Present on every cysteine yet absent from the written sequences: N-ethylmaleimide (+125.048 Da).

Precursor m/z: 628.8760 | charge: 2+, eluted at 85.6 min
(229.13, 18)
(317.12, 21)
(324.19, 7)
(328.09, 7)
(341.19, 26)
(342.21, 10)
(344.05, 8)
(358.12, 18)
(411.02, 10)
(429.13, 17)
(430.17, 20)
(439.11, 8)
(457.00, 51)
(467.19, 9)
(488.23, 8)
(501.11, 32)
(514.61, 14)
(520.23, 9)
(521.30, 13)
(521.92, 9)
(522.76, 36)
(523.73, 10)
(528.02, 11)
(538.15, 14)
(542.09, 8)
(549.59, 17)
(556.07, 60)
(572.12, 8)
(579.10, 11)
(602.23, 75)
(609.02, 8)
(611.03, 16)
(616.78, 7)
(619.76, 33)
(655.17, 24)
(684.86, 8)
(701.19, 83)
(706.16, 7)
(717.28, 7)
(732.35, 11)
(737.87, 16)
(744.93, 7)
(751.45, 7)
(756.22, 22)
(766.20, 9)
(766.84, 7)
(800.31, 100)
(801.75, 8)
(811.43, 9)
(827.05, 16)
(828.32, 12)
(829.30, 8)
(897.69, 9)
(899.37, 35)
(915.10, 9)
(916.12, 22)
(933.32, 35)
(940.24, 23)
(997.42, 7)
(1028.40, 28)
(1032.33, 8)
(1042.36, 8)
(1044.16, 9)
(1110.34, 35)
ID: LDEVVVTALGIK (0.50) / IDEVVVTAIGIK (0.50)
Observed mass: 1255.737 Da
What each peak is (top candidate): 317.12: y3, 430.17: y4, 439.11: b4-H2O, 457.00: b4, 501.11: y5, 514.61: y10^2+, 528.02: a5, 538.15: b5-H2O, 556.07: b5, 572.12: y11^2+, 602.23: y6, 619.76: precursor-H2O^2+, 655.17: b6, 701.19: y7, 756.22: b7, 800.31: y8, 899.37: y9, 940.24: b9, 997.42: b10, 1028.40: y10, 1110.34: b11

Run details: The sample was digested using trypsin. Fragmentation was carried out by CID, with Orbitrap Fusion Lumos as the instrument. Fragment masses are of low resolution, good to about 0.5 m/z.